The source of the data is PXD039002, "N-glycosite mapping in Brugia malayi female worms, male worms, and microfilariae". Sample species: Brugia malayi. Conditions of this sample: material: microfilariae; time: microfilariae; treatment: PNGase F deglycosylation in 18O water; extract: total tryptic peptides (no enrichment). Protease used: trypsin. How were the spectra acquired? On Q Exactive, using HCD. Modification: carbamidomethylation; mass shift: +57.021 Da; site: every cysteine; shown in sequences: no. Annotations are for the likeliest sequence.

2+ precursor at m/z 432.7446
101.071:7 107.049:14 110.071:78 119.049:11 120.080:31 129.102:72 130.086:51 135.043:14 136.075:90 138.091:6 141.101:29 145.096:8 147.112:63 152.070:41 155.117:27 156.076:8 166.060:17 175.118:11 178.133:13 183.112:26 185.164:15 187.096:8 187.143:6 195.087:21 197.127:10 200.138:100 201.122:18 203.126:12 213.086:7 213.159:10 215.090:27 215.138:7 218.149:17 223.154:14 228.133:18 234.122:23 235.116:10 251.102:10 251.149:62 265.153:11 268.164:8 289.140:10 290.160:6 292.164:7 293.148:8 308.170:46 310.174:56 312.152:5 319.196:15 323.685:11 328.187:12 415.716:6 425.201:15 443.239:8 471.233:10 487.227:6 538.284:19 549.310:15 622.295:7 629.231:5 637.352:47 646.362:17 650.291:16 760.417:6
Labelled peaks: 147.112 is y1 +K, 310.174 is y2 +Y, 425.201 is y3 +D, 538.284 is y4 +L, 637.352 is y5 +V, 228.133 is b2 +NI, 129.102 is y1-H2O, 130.086 is y1-NH3, 292.164 is y2-H2O, 293.148 is y2-NH3, 200.138 is a2, 328.187 is VLD internal, 136.075 is imm(Y)
Putative IDs:
#1 NIVLDYK, probability 99%
Bonds covered: 5 of 6
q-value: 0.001
Residues whose order the peaks leave open: N1-I2